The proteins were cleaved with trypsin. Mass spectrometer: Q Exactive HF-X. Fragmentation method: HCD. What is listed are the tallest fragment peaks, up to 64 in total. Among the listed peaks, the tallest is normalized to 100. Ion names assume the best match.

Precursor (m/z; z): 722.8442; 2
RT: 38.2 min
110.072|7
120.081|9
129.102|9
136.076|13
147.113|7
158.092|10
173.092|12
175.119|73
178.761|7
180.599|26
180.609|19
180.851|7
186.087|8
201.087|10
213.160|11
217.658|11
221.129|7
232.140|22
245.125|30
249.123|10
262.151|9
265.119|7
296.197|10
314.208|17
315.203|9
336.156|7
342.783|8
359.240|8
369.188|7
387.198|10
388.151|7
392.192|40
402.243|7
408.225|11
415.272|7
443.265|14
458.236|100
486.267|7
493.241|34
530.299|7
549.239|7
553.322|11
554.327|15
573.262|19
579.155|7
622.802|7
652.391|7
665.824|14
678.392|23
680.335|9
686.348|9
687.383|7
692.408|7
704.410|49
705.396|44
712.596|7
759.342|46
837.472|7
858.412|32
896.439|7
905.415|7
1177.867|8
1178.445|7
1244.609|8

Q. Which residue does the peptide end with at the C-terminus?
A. Arginine (R)

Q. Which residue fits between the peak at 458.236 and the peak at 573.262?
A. The gap equals 115.026 and corresponds to aspartate (D), which has a residue mass of 115.027.

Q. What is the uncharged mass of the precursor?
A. 1443.674 Da, found by subtracting 1.00728 from the m/z and multiplying the difference by 2.

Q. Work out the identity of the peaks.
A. y1 = 175.119 | y2 = 232.140 | y4 = 458.236 | y5 = 573.262 | y6 = 759.342 | y7 = 858.412 | y10 = 1244.609 | y10(2+) = 622.802 | b2 = 201.087 | b6 = 686.348 | y1-NH3 = 158.092 | a2 = 173.092 | int(GSK[+114.0429]-H2O) = 369.188 | int(GSK[+114.0429]) = 387.198 | int(GSK[+114.0429]V) = 486.267

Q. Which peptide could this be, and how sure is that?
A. AEGSK[+114.0429]VWDPEGR [99%]

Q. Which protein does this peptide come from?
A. Ornithine aminotransferase (A0A0F7SRA4), residues 35 to 46.

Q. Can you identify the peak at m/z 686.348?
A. m/z 686.348 is identified as b6, representing the first 6 residues (AEGSKV), charge 1+.

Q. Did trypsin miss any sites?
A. It has none.